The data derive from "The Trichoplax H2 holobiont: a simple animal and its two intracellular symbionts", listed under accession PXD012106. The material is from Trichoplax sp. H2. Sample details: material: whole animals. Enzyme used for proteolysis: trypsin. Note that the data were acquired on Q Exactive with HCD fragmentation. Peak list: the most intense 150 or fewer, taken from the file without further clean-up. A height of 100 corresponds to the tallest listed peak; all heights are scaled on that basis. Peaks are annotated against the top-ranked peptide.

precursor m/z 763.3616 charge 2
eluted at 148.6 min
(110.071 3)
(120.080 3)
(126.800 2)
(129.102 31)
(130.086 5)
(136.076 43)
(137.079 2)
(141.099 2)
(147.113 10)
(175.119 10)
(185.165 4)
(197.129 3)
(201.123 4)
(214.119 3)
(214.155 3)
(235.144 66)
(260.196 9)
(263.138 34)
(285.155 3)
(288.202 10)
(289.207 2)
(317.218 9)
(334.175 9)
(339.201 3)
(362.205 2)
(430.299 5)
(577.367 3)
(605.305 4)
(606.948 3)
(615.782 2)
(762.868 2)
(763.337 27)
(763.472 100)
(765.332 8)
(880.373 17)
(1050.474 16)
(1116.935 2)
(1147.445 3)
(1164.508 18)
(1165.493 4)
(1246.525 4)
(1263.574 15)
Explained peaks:
147.113 y(1)+
260.196 y(2)+
605.305 y(5)+
765.332 y(6)+
880.373 y(7)+
1050.474 y(9)+
1164.508 y(10)+
1263.574 y(11)+
263.138 b(2)+
362.205 b(3)+
129.102 y(1)-H2O+
130.086 y(1)-NH3+
235.144 a(2)+
214.119 int(VN)
285.155 int(NGL)
136.076 Imm-Y
137.079 Imm-Y 13C
Interpretation: YVVNGLDC[Carbamidomethyl]GC[Carbamidomethyl]QLK
Confidence in the match: very strong
Modified residues: carbamidomethylation on C8 and carbamidomethylation on C10; Theoretical neutral mass: 1524.7065 Da; Precursor error: +1.4 ppm; Backbone bonds with an ion: 8 of 12; Source protein: Expressed protein (TRIADDRAFT_63795, B3RTA4); Position in protein: 37-49; Stretches of unproven order: Y1-V2, G5-L6, G9-Q11